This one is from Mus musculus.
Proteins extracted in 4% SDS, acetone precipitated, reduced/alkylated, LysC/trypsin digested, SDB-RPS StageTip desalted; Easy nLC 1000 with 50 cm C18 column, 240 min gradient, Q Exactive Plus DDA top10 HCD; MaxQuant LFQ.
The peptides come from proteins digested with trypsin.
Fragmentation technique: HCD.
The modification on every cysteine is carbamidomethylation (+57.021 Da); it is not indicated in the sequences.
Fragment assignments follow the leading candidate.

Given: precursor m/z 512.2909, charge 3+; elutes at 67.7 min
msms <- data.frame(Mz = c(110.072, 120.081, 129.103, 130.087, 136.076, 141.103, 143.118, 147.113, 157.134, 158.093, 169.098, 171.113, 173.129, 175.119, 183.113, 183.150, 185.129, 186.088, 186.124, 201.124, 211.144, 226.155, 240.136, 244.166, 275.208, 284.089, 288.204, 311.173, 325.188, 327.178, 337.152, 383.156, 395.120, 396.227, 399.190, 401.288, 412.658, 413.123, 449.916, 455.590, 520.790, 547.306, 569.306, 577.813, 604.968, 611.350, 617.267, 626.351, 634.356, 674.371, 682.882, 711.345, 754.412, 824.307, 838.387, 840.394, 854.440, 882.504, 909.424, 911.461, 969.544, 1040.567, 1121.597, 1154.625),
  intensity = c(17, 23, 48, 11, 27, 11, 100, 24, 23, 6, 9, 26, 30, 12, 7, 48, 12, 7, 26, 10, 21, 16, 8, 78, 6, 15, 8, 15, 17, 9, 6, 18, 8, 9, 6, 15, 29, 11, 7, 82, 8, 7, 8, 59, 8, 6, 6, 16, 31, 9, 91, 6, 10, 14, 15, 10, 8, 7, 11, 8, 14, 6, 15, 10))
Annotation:
- 147.113: y1+
- 244.166: y2+
- 626.351: y6+
- 754.412: y7+
- 882.504: y8+
- 969.544: y9+
- 1040.567: y10+
- 520.790: y10++
- 1154.625: y11+
- 577.813: y11++
- 634.356: y12++
- 682.882: y13++
- 455.590: y13+++
- 171.113: b2+
- 129.103: y1-H2O+
- 130.087: y1-NH3+
- 226.155: y2-H2O+
- 674.371: y13-NH3++
- 143.118: a2+
- 158.093: internal-NA-CO
- 183.150: internal-PL-CO
- 186.088: internal-NA
- 211.144: internal-PL
- 325.188: internal-PLN
- 396.227: internal-PLNA
- 611.350: internal-PLNASK
Hits:
- AVPLNASKQDGPLPK, almost certain
Elemental formula: C68H115N19O21; Mass error: -0.4 ppm; Intensity explained: 61%; Bond coverage: 10 of 14; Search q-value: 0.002; Source protein: Vesicle-associated membrane protein-associated protein A (Vapa, Q9WV55); Residues: 147-161; Neutral mass: 1533.851 Da; Order not fixed by the main ion series: A1-V2, D10-L13